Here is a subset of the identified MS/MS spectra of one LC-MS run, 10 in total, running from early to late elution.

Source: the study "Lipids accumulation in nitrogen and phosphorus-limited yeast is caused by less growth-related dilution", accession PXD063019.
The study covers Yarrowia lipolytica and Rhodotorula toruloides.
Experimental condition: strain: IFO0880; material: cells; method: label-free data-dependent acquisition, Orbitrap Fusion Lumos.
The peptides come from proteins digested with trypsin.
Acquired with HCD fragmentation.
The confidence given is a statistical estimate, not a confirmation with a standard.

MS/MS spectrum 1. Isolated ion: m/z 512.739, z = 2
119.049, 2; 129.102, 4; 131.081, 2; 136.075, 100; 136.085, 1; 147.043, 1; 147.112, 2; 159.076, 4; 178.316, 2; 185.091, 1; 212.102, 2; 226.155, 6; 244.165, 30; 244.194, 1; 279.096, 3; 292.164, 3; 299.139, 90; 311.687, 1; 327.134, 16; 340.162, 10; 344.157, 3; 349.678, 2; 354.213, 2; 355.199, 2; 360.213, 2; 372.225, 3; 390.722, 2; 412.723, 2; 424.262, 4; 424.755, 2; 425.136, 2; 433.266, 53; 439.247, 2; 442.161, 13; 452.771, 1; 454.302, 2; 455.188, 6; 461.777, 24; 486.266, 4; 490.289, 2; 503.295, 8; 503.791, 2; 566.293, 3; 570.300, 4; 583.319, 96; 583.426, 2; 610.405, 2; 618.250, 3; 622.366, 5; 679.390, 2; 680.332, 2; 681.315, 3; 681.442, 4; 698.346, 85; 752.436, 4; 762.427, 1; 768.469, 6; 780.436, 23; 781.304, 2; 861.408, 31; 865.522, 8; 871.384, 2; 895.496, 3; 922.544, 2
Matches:
1. YYDPNQPK	99%
Stretches of unproven order: none
Identified fragments: y1-H2O = 129.102, immonium Y = 136.075, y1 = 147.112, internal PN = 212.102, y2-H2O = 226.155, y2 = 244.165, internal YD = 279.096, y5^2+ = 292.164, a2 = 299.139, b2 = 327.134, internal PNQ = 340.162, y6^2+ = 349.678, y3-H2O = 354.213, y3-NH3 = 355.199, y3 = 372.225, b3 = 442.161, internal DPNQ = 455.188, y4 = 486.266, y5-NH3 = 566.293, y5 = 583.319, y6-H2O = 680.332, y6-NH3 = 681.315, y6 = 698.346, y7 = 861.408
Probable second peptide in the scan: TGPSARPLPK, 2+, precursor 512.30. Ions: b2 = 159.076, y4 = 454.302, b6 = 570.300, y5 = 610.405, y6 = 681.442, y7 = 768.469, b8 = 780.436, y8 = 865.522, y9 = 922.544

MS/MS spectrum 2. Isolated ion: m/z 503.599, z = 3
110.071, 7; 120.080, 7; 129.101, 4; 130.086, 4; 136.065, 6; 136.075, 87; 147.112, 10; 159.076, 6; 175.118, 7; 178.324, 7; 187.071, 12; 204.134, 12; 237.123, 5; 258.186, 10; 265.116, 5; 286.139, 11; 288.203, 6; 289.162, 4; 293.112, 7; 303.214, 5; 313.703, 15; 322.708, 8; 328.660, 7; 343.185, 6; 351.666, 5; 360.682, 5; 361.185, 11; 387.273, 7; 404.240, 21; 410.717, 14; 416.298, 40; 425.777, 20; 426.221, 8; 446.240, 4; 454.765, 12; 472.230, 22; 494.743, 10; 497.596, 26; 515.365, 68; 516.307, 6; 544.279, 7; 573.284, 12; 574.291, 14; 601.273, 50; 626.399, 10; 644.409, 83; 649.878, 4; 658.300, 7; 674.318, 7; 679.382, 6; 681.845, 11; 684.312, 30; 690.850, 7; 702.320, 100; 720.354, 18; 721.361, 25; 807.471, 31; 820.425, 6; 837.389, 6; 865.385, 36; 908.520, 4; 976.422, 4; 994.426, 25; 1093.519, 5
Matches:
1. RWEETYEVIRK	99%
Stretches of unproven order: R1-W2
Identified fragments: y1-H2O = 129.101, y1-NH3 = 130.086, immonium Y = 136.075, y1 = 147.112, y4^2+ = 258.186, internal YE = 293.112, y2 = 303.214, y5-H2O^2+ = 313.703, y5^2+ = 322.708, b2 = 343.185, b5^2+ = 351.666, y6^2+ = 404.240, y3 = 416.298, y7^2+ = 454.765, b3 = 472.230, prec-H2O^3+ = 497.596, y4 = 515.365, b4 = 601.273, y5-H2O = 626.399, y5 = 644.409, b10^2+ = 681.845, b5-H2O = 684.312, b5 = 702.320, y6 = 807.471, a6 = 837.389, b6 = 865.385, y7 = 908.520, b7-H2O = 976.422, b7 = 994.426
Probable second peptide in the scan: DAVFFHGGR, 2+, precursor 503.25. Ions: y1 = 175.118, b2 = 187.071, b3 = 286.139, y3 = 289.162, y4 = 426.221, y6 = 720.354

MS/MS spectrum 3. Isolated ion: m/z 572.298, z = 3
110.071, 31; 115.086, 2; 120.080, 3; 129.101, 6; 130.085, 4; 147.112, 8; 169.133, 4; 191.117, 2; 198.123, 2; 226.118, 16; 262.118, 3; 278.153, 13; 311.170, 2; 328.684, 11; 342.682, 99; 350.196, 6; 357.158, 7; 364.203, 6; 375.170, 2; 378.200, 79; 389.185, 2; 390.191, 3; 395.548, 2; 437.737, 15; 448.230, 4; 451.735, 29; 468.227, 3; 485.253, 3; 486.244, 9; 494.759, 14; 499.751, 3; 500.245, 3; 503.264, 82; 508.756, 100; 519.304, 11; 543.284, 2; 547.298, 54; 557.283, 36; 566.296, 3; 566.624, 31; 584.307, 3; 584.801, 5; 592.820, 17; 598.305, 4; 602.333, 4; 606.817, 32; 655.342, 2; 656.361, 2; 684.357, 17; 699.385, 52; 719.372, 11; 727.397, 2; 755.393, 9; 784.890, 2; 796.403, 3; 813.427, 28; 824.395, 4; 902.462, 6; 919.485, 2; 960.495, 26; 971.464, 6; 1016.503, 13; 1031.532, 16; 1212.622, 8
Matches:
1. RFSGVHAFNPVPQMK	99%
Stretches of unproven order: R1-G4
Identified fragments: immonium H = 110.071, immonium F = 120.080, y1-H2O = 129.101, y1-NH3 = 130.085, y1 = 147.112, internal PQ-CO = 198.123, internal PQ = 226.118, internal FN = 262.118, y2 = 278.153, internal NPV = 311.170, b6^2+ = 342.682, y6^2+ = 350.196, internal PQM = 357.158, b7^2+ = 378.200, y3-NH3 = 389.185, b4 = 448.230, b8^2+ = 451.735, y4-H2O = 485.253, b9-H2O^2+ = 499.751, b9-NH3^2+ = 500.245, y4 = 503.264, b9^2+ = 508.756, a5 = 519.304, b5 = 547.298, b10^2+ = 557.283, prec-H2O^3+ = 566.296, prec-NH3^3+ = 566.624, y10^2+ = 584.801, b11-NH3^2+ = 598.305, y5 = 602.333, b11^2+ = 606.817, b12^2+ = 655.342, a6 = 656.361, b6 = 684.357, y6 = 699.385, b13^2+ = 719.372, a7 = 727.397, b7 = 755.393, b14^2+ = 784.890, y7-NH3 = 796.403, y7 = 813.427, b8 = 902.462, y8 = 960.495, b9 = 1016.503, y9 = 1031.532, b11 = 1212.622

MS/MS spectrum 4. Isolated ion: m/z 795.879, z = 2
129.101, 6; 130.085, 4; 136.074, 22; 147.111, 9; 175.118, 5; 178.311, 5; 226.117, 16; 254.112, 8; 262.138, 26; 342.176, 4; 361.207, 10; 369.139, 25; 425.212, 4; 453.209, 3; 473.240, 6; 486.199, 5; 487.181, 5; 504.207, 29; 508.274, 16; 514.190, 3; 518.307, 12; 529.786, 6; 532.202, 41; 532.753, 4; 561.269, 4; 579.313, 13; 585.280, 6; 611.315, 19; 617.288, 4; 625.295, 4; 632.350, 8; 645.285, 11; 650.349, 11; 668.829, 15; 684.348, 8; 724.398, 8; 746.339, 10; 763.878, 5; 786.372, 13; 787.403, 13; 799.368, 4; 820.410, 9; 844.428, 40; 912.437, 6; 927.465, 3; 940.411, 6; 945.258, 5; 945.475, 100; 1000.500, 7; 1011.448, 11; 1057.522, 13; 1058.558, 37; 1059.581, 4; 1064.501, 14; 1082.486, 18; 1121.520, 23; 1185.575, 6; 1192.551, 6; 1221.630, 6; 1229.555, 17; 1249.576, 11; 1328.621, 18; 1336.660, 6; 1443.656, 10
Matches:
1. VGGQGAGPM[Oxidation]GMNPFVR	90%
Protein: BY PROTMAP: gi|647401354|emb|CDR47528.1| RHTO0S14e04896g1_1 [Rhodosporidium toruloides] (FGENESH: predicted gene_2.699, A0A0K3C7H8)
Residues: 276-291
Stretches of unproven order: G2-Q4, P8-M9, G10-M11, P13-V15
Identified fragments: a2 = 129.101, y1 = 175.118, b4 = 342.176, b6-NH3 = 453.209, y4 = 518.307, y9^2+ = 532.753, y10^2+ = 561.269, y12^2+ = 625.295, y5 = 632.350, y15^2+ = 746.339, prec-CH4SO^2+ = 763.878, y7 = 820.410, y9-CH4SO = 1000.500, y10-CH4SO = 1057.522, y9 = 1064.501, y10 = 1121.520, y12-CH4SO = 1185.575, y11 = 1192.551, y12 = 1249.576

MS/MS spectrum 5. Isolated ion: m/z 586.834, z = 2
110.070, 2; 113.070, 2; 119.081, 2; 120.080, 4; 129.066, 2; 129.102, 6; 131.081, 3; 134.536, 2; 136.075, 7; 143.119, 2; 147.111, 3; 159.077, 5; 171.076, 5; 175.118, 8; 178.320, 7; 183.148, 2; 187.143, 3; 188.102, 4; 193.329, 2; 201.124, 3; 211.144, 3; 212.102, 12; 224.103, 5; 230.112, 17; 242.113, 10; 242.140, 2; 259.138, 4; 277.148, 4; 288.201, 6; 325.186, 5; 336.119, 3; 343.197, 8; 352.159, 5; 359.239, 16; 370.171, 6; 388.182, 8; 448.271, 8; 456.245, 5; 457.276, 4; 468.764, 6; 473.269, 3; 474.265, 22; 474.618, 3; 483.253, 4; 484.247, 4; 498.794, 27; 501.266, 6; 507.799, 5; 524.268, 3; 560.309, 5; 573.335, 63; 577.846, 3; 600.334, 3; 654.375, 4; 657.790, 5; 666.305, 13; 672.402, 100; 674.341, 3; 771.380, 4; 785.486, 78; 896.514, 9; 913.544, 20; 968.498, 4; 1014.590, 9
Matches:
1. ASTQLVVDAIR	99%
Stretches of unproven order: A1-S2
Identified fragments: a2 = 131.081, b2 = 159.077, y1 = 175.118, internal TQ-H2O = 212.102, internal TQ = 230.112, b3-H2O = 242.113, y2 = 288.201, internal TQL-H2O = 325.186, internal TQL = 343.197, y3 = 359.239, b4-H2O = 370.171, b4 = 388.182, y8-H2O^2+ = 448.271, y8^2+ = 457.276, a5 = 473.269, y4 = 474.265, b5-H2O = 483.253, y9-H2O^2+ = 498.794, b5 = 501.266, y9^2+ = 507.799, y5 = 573.335, b6 = 600.334, y6 = 672.402, y7 = 785.486, y8-NH3 = 896.514, y8 = 913.544, y9 = 1014.590

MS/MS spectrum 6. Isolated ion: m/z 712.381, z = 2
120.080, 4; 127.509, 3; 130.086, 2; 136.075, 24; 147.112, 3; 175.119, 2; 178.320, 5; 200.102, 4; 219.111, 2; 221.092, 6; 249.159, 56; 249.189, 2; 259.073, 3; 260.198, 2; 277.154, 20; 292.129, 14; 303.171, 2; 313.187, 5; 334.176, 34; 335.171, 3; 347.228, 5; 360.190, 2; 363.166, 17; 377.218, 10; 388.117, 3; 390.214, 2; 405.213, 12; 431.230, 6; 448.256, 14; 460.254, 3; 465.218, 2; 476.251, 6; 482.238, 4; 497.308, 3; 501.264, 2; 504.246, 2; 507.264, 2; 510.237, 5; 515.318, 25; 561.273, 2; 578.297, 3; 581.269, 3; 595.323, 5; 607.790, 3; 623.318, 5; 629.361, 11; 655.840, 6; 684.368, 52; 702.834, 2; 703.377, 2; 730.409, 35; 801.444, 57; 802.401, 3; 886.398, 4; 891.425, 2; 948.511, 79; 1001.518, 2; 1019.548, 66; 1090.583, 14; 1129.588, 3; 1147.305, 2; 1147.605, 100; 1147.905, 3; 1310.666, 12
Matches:
1. IYGAAFATNPASLK	99%
Stretches of unproven order: P10-A11
Identified fragments: immonium F = 120.080, y1-NH3 = 130.086, immonium Y = 136.075, y1 = 147.112, internal GAA = 200.102, internal AF = 219.111, internal YG = 221.092, a2 = 249.159, y2 = 260.198, b2 = 277.154, internal YGA = 292.129, b3 = 334.176, y3 = 347.228, internal YGAA = 363.166, a4 = 377.218, b4 = 405.213, a5 = 448.256, b5 = 476.251, y5-H2O = 497.308, y5 = 515.318, a6 = 595.323, b6 = 623.318, y6 = 629.361, y13^2+ = 655.840, prec-H2O^2+ = 703.377, y7 = 730.409, y8 = 801.444, b9-H2O = 891.425, y9 = 948.511, y10 = 1019.548, y11 = 1090.583, y12-H2O = 1129.588, y12 = 1147.605, y13 = 1310.666

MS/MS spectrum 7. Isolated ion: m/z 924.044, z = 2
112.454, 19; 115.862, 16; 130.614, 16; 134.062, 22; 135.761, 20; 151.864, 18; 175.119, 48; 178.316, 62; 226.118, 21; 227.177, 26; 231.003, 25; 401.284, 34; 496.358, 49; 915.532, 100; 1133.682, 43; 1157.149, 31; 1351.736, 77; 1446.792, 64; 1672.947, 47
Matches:
1. LLLRPQQVANSPEIIR	90%
Stretches of unproven order: L3-R4, P5-N10, S11-E13
Identified fragments: y1 = 175.119, internal PQ = 226.118, b2 = 227.177, y3 = 401.284, b4 = 496.358, prec-NH3^2+ = 915.532, b10 = 1133.682, y12 = 1351.736, b13 = 1446.792, b15 = 1672.947

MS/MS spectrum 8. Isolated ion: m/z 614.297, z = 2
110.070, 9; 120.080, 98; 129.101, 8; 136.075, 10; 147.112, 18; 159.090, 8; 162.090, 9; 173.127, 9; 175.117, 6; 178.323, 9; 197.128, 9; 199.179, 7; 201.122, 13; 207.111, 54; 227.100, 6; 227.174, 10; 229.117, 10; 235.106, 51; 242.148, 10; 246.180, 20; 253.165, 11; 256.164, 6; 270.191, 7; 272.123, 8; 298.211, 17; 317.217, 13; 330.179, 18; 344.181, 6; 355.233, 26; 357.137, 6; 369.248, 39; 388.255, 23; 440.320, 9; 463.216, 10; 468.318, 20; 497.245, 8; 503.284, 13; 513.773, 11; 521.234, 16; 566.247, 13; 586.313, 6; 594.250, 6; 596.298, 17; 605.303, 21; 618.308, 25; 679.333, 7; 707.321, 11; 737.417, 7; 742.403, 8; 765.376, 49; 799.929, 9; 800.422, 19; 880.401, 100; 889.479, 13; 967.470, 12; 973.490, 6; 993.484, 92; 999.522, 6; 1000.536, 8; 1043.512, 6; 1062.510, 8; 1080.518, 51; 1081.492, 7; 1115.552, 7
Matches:
1. FSLDFDEQVK	99%
Stretches of unproven order: E7-Q8
Identified fragments: immonium F = 120.080, y1-H2O = 129.101, y1 = 147.112, internal SL-CO = 173.127, internal SL = 201.122, a2 = 207.111, internal LD = 229.117, b2 = 235.106, y2 = 246.180, b3-H2O = 330.179, b4 = 463.216, y8^2+ = 497.245, y4 = 503.284, y5 = 618.308, y6 = 765.376, y7 = 880.401, y8 = 993.484, y9-H2O = 1062.510, y9 = 1080.518, b9 = 1081.492

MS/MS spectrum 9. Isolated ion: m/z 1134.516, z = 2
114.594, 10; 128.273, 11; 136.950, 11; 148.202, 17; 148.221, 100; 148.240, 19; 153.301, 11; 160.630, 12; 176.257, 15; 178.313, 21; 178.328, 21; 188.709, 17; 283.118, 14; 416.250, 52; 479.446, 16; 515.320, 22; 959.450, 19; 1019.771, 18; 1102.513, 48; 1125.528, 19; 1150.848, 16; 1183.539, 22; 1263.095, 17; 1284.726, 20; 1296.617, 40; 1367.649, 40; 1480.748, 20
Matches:
1. M[Oxidation]SSFGDFIALSHTC[Nethylmaleimide]DVPTAK	90%
Stretches of unproven order: M1-F7, S11-H12, T13-D15, P17-K20
Identified fragments: y4 = 416.250, y5 = 515.320, y8 = 959.450, prec-CH4SO^2+ = 1102.513, prec-H2O^2+ = 1125.528, y10 = 1183.539, y11 = 1296.617, y12 = 1367.649, y13 = 1480.748

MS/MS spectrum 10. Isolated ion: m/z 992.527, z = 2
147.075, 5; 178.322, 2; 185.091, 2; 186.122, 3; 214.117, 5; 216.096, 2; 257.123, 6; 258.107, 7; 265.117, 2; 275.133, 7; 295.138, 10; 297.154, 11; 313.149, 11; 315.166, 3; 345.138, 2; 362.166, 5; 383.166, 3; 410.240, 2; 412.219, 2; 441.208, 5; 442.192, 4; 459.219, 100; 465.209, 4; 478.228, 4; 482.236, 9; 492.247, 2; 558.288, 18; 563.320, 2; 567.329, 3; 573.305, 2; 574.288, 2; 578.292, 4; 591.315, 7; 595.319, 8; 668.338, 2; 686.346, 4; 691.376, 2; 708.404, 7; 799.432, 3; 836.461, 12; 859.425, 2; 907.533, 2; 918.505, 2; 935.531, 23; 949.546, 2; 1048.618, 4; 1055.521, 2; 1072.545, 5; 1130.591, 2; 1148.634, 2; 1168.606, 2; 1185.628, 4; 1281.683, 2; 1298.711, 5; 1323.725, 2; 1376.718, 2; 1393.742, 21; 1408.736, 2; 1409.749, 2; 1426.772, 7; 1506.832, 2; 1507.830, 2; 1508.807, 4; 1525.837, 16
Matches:
1. NVTYLPGGGNVLLQVPSQQ	99%
Stretches of unproven order: N1-V2, P6-G9, N10-V11
Identified fragments: y1 = 147.075, internal PS = 185.091, a2 = 186.122, b2 = 214.117, internal SQ = 216.096, y2-H2O = 257.123, y2-NH3 = 258.107, internal TY = 265.117, y2 = 275.133, internal PSQ-H2O = 295.138, b3-H2O = 297.154, internal PSQ = 313.149, b3 = 315.166, y3-NH3 = 345.138, y3 = 362.166, internal PGGGN = 383.166, internal QVPS = 412.219, y4-H2O = 441.208, y4-NH3 = 442.192, y4 = 459.219, b4 = 478.228, internal PGGGNV = 482.236, y5 = 558.288, a5 = 563.320, b5-H2O = 573.305, b5-NH3 = 574.288, b5 = 591.315, y6-H2O = 668.338, y6 = 686.346, y7 = 799.432, b9 = 859.425, b11-NH3 = 1055.521, b11 = 1072.545, b12-NH3 = 1168.606, b12 = 1185.628, b13-NH3 = 1281.683, b13 = 1298.711, y14-NH3 = 1376.718, y14 = 1393.742, b14-H2O = 1408.736, b14-NH3 = 1409.749, b14 = 1426.772, y15 = 1506.832, b15-H2O = 1507.830, b15-NH3 = 1508.807, b15 = 1525.837